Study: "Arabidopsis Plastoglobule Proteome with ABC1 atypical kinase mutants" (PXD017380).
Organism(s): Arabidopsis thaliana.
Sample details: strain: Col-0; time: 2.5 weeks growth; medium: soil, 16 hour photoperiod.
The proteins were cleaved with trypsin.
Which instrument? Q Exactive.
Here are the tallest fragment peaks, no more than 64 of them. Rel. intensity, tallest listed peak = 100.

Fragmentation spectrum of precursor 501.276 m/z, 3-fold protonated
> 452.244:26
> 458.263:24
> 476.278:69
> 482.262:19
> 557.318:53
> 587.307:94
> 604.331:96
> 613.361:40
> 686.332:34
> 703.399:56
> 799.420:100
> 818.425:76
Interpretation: LEKEIADVQEISK
Reliability: good, 90%
Runners-up: none in contention
Calculated monoisotopic mass: 1500.8035 Da
Explained intensity: 84%
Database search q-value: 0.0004
Protein: ATP synthase subunit d, mitochondrial (At3g52300, Q9FT52)
Position in protein: 124-136
Taxon: Arabidopsis thaliana
Observed mass: 1500.806 Da
Stretches of unproven order: L1-I5, E10-K13
Interpreted peaks: 458.263 = y4-H2O | 476.278 = y4 | 482.262 = b4-H2O | 587.307 = y5-NH3 | 604.331 = y5 | 613.361 = b5 | 703.399 = y6 | 799.420 = b7 | 818.425 = y7